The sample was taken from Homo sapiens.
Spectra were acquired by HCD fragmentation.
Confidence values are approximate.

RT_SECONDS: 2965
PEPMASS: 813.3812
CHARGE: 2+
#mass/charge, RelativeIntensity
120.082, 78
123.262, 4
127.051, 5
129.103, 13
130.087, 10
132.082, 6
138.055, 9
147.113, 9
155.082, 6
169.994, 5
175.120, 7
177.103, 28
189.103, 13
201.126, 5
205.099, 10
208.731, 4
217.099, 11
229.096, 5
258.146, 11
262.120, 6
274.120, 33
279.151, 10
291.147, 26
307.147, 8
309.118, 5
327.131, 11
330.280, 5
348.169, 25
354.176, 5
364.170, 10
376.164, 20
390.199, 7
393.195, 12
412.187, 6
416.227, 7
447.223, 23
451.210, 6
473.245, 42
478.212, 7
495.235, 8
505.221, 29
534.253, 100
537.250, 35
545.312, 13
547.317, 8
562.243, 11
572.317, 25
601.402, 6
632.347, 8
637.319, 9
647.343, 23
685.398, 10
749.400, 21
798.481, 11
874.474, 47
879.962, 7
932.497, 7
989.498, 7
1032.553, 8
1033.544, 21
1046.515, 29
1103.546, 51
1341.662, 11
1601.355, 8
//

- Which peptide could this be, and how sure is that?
  FGGGFGGGDGGLLSGNEK
Match confidence: 90%
Lower-ranked matches: FGGGGFGGDGGLLSGNEK (prob. 5%)
The peaks leave doubt about the order of one residue pair.

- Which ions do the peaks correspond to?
    120.082 Imm-F
  129.103 y1-H2O
  130.087 y1-NH3
  147.113 y1
  177.103 a2
  201.126 LS internal
  205.099 b2
  258.146 y2-H2O
  262.120 b3
  390.199 y3
  447.223 y4
  505.221 b6-H2O
  534.253 y5
  562.243 b7-H2O
  647.343 y6
  874.474 y9
  989.498 y10
  1046.515 y11
  1103.546 y12

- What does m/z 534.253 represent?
  Peak at m/z 534.253, assigned y5: the last 5 residues (SGNEK), charge 1+.

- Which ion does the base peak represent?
  The ion at m/z 534.253 is y5, corresponding to the last 5 residues (SGNEK), charge 1+.

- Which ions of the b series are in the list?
  b2 and b3.

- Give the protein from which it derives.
  Keratin, type I cytoskeletal 15 (KRT15, P19012), residues 89 to 106.